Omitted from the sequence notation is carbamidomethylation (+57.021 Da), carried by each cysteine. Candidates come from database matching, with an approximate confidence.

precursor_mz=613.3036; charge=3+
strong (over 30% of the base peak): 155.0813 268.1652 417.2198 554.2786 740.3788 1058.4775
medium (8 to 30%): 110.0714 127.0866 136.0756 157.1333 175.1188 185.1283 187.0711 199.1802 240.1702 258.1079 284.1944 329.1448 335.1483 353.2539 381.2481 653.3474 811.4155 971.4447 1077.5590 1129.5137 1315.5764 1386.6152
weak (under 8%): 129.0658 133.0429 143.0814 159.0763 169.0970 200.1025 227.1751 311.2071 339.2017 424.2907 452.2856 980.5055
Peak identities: b2 = 155.0813, b3 = 268.1652, y5 = 554.2786, y4 = 417.2198, y10 = 1058.4775, y7 = 740.3788, y11 = 1129.5137, y8 = 811.4155, Imm-H = 110.0714, int(AGE) = 258.1079, y1 = 175.1188, y9 = 971.4447, int(LA-CO) = 157.1333, y13 = 1315.5764, int(GE) = 187.0711, a4 = 353.2539, int(LA) = 185.1283, b4 = 381.2481, y6 = 653.3474, a3 = 240.1702, int(LL-CO) = 199.1802, y14 = 1386.6152, a2 = 127.0866, int(AAGE) = 329.1448, int(GLL) = 284.1944, b5 = 452.2856, Imm-C(cam) = 133.0429, a5 = 424.2907, int(AG) = 129.0658, int(AS) = 159.0763, int(AA) = 143.0814, int(LL) = 227.1751, int(AAG) = 200.1025
Best candidate: PGLLAAGEASCASVHGANR
Confidence in the match: 99%
Next best: nothing close
Precursor mass error: -0.6 ppm | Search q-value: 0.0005 | Measured neutral mass: 1836.889 Da | Specificity: one end was not made by the enzyme | Order not fixed by the main ion series: P1-G2, G7-E8, G16-N18

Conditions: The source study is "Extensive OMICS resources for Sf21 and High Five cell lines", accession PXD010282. Species listed for the study: Spodoptera frugiperda and Trichoplusia ni. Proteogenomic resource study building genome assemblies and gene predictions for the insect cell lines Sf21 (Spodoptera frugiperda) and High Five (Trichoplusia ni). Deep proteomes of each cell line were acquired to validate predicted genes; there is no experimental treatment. Experimental condition: strain: Sf21; material: cells; extract: tryptic peptides, high pH reversed-phase prefractionated; method: MaxQuant Andromeda peak list, HCD FTMS. Cleavage enzyme: trypsin. Processing: isotope clusters collapsed and converted to charge 1; other peaks left as measured.